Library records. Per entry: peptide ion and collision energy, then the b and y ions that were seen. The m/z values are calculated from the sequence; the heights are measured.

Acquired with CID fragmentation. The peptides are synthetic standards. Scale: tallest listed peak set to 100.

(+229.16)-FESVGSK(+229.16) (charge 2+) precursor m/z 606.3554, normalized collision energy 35
```text
376.28|57 y1
377.24|39 b1
463.31|20 y2
506.28|89 b2
520.33|89 y3
593.31|40 b3
619.40|33 y4
692.38|40 b4
706.43|100 y5
749.40|18 b5
835.47|57 y6
836.44|37 b6
```

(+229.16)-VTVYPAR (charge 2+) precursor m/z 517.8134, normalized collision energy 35
```text
175.12|47 y1
246.16|2 y2
303.17|2 y5^2
329.24|37 b1
343.21|14 y3
353.70|3 y6^2
430.29|16 b2
506.27|24 y4
529.35|36 b3
605.34|21 y5
692.42|100 b4
706.39|71 y6
789.47|5 b5
860.51|80 b6
```

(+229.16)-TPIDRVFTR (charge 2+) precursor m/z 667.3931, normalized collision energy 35
```text
276.17|2 y2
331.22|29 b1
339.71|4 y5^2
406.75|2 b5^2
423.24|4 y3
456.28|1 b6^2
502.29|12 y8^2
522.30|37 y4
529.81|3 b7^2
541.35|5 b3
580.34|28 b8^2
656.38|100 b4
678.40|83 y5
793.43|1 y6
812.48|3 b5
911.55|2 b6
1003.57|14 y8
1058.62|3 b7
1159.67|19 b8
```

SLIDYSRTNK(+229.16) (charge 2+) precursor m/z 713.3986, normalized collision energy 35
```text
314.21|4 b3
376.28|25 y1
418.22|2 b7^2
429.23|3 b4
468.74|3 b8^2
490.32|16 y2
499.29|100 y6^2
556.80|7 y7^2
591.37|17 y3
592.30|9 b5
613.34|12 y8^2
669.88|21 y9^2
679.33|3 b6
747.47|2 y4
834.50|4 y5
835.43|6 b7
936.48|1 b8
997.56|3 y6
1050.52|20 b9
1112.59|4 y7
```